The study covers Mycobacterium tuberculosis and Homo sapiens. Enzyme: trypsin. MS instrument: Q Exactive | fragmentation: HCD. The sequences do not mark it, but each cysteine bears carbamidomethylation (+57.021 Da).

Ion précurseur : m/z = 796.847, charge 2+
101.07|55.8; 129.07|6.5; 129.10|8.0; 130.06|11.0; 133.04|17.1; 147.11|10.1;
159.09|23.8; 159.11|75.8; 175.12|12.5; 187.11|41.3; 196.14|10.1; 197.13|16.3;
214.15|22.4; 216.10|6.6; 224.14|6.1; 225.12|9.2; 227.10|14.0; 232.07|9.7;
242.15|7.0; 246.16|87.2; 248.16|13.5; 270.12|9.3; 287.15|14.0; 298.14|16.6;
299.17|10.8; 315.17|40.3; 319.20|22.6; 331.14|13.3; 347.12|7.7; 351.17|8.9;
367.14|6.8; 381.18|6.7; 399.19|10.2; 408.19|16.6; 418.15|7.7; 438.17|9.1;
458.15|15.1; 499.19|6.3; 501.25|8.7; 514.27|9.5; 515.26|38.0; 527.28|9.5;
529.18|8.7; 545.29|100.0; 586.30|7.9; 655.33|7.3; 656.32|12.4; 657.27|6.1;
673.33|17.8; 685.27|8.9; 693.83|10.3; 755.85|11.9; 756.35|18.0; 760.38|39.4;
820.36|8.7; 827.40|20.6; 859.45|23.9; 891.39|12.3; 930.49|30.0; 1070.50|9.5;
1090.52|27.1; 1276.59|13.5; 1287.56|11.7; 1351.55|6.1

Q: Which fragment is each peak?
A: y1 +R 175.12, y2 +A 246.16, y5 +PGN(deam) 515.26, y6 +A 586.30, y7 +S 673.33, y8 +M(ox) 820.36, y9 +A 891.39, y13 1351.55, b2 +QL 242.15, b3 +G 299.17, y9-64 827.40, y11-64 1070.50, y13-64 1287.56, b2-18 224.14, b2-17 225.12, b5-17 499.19, b6-17 685.27, a1 101.07, a2 214.15, internal-LGC 331.14, immonium C(cam) 133.04, immonium W 159.09

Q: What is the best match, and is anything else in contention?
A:
1) QLGCGWAM(ox)SAPGN(deam)AR: 0.98

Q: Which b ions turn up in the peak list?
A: b2 and b3.

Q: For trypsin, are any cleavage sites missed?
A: Count: 0.

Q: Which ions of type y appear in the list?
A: y1, y2, y5, y6, y7, y8, y9 and y13.